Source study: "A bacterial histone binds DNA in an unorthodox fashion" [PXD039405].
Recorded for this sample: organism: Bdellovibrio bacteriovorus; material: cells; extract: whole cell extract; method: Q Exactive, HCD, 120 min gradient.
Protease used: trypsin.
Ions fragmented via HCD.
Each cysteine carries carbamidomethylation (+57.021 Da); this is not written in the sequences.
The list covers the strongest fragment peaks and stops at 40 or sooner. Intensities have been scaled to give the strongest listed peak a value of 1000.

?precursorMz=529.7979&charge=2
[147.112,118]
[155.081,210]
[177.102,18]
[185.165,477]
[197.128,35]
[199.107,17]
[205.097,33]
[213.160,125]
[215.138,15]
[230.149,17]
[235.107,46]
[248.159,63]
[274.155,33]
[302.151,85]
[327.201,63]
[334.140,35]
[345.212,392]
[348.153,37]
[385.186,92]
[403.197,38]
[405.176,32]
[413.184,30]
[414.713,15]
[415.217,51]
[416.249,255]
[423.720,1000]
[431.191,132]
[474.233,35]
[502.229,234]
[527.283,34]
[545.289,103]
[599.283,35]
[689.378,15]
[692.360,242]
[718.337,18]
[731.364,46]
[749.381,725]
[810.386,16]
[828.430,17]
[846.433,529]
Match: LVPGFEAPTK
Certainty: confident, 99%
PTMs: none
Monoisotopic mass: 1057.5808 Da
Precursor error: +0.4 ppm
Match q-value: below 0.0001
Observed mass: 1057.581 Da
Peak labels: y8^2 at 423.720, y7 at 749.381, y8 at 846.433, a2 at 185.165, y3 at 345.212, y4 at 416.249, y6 at 692.360, int(PGFEA) at 502.229, int(PG) at 155.081, int(PGFE) at 431.191, b2 at 213.160, y1 at 147.112, y5 at 545.289, int(PGF) at 302.151, y3-18 at 327.201, y2 at 248.159, y7-18 at 731.364, int(FEA) at 348.153, int(GFE) at 334.140, int(VP) at 197.128, int(PGFEAP) at 599.283, y5-18 at 527.283, int(GF) at 205.097, int(GFEA) at 405.176, int(GF-28) at 177.102, y2-18 at 230.149, y8-18 at 828.430, int(PT) at 199.107, y8-18^2 at 414.713